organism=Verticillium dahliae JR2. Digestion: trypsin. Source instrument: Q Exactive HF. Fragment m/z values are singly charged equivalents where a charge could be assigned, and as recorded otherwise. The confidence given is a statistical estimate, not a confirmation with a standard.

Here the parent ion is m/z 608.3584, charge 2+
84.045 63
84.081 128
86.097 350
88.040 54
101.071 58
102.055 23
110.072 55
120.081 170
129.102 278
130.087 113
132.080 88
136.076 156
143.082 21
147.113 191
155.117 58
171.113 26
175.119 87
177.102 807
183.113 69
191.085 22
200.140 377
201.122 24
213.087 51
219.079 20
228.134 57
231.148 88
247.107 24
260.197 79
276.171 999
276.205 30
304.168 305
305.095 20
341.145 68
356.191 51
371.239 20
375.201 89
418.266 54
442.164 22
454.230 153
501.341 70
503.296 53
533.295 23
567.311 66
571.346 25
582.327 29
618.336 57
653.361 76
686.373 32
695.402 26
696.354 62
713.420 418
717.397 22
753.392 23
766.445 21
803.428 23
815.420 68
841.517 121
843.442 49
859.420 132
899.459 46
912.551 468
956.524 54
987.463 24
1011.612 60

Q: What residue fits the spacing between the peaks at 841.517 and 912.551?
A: Observed 71.034, residue mass 71.037, matched to alanine (A).

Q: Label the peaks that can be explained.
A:
276.171: a_2
177.102: a_1
912.551: y_8
713.420: y_6
200.140: internal AK
86.097: immonium L/I
304.168: b_2
129.102: y_1-H2O
147.113: y_1
120.081: immonium F
454.230: internal PDQL
84.081: immonium K-NH3
841.517: y_7
130.087: y_1-NH3
375.201: b_3
260.197: y_2
501.341: y_4
341.145: internal PDQ
567.311: internal PDQLI
84.045: immonium Q-NH3
1011.612: y_9
101.071: immonium Q
88.040: immonium D
956.524: b_8
503.296: b_4
213.087: internal PD
843.442: b_7
171.113: internal VA
695.402: y_6-H2O

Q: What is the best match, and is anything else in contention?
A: (+57.02)-FVAKPDQLIK
Est. probability: 0.85
Close rivals: other, 0.15

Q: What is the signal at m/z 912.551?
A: m/z: 912.551 | Ion: y_8 | Description: the last 8 residues (AKPDQLIK), charge 1+

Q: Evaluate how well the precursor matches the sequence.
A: That is an error of -0.1 ppm, since the calculated m/z is 608.3584.

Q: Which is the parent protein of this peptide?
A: ATP citrate synthase (VDGE_06973, A0A444SB98), residues 112 to 121 (shared; other genes: 1).

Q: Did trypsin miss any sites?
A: No missed sites.